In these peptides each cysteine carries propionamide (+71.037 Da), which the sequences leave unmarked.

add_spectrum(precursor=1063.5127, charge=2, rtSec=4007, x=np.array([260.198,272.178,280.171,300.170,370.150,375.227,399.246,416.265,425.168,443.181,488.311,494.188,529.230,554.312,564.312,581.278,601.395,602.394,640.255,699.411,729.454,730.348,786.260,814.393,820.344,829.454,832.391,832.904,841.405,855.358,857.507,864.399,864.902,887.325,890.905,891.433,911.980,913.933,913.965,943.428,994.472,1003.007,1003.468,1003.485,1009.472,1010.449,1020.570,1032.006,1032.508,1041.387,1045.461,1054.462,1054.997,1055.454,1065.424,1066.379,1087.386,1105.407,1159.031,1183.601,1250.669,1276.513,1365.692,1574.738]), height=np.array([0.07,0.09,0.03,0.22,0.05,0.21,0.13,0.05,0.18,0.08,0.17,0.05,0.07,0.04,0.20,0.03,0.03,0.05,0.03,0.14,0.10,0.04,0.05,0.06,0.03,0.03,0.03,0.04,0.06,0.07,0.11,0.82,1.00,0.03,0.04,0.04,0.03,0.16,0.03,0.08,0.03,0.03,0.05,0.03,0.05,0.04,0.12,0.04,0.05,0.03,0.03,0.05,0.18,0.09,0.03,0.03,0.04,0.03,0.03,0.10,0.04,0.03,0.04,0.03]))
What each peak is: y17^2 isotope 864.902 | y17^2 864.399 | b2 300.170 | prec-NH3^2 1054.997 | y18^2 913.933 | y7 699.411 | b3 399.246 | y11 1183.601 | a2 272.178 | b9 943.428 | int EEPS 443.181 | b8 814.393 | y4 416.265 | y13^2 730.348
Likeliest peptide: WIVPGGGM(ox)EPEEEPSVAAVR (fairly confident)
PTMs: oxidation on M8; Chemical formula: C93H144N24O31S; Bond coverage: 7 of 19; Protein match: Diphosphoinositol polyphosphate phosphohydrolase 1 (NUDT3, O95989)

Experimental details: Sampled organism(s): Homo sapiens. Protein digestion was performed with trypsin. For these measurements the instrument was timsTOF Pro.